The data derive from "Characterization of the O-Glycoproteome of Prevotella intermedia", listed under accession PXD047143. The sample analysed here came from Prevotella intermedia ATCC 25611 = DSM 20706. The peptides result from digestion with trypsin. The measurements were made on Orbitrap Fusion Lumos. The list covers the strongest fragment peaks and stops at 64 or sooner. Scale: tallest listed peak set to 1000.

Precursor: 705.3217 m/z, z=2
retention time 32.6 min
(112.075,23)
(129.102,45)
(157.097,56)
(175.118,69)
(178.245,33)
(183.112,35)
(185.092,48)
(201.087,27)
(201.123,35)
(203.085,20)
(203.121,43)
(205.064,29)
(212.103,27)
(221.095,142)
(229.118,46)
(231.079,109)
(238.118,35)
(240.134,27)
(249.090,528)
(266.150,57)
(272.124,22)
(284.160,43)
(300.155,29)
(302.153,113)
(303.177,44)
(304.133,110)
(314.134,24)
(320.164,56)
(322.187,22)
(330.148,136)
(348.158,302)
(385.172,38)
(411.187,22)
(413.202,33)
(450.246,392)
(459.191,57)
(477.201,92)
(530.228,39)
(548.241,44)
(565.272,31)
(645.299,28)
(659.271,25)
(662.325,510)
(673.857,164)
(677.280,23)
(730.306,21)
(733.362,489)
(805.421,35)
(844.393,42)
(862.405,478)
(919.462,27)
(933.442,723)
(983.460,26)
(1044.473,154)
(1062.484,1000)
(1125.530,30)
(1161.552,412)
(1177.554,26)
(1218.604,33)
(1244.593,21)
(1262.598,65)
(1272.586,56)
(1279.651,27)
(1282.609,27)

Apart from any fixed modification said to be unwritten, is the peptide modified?
Yes. The peptide carries the following: oxidation on M1.

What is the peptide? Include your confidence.
M[Oxidation]TVEAEAPDFGAR (secure)

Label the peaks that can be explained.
{"y1": 175.12, "int TV-H2O": 183.11, "b2-CH4SO": 185.09, "int EA": 201.09, "int TV": 201.12, "a2": 221.10, "int VE": 229.12, "b2-H2O": 231.08, "b2": 249.09, "int AEA": 272.12, "b3-CH4SO": 284.16, "int VEA": 300.16, "y3": 303.18, "a3": 320.16, "b3-H2O": 330.15, "b3": 348.16, "b4-CH4SO": 413.20, "y4": 450.25, "b4-H2O": 459.19, "b4": 477.20, "b5-H2O": 530.23, "b5": 548.24, "y5": 565.27, "y6-NH3": 645.30, "b6-H2O": 659.27, "y6": 662.33, "b6": 677.28, "b7-H2O": 730.31, "y7": 733.36, "y8-H2O": 844.39, "y8": 862.41, "y9": 933.44, "y10-H2O": 1044.47, "y10": 1062.48, "y11": 1161.55, "y12-H2O": 1244.59, "y12": 1262.60}

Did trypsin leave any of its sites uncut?
No missed cleavages.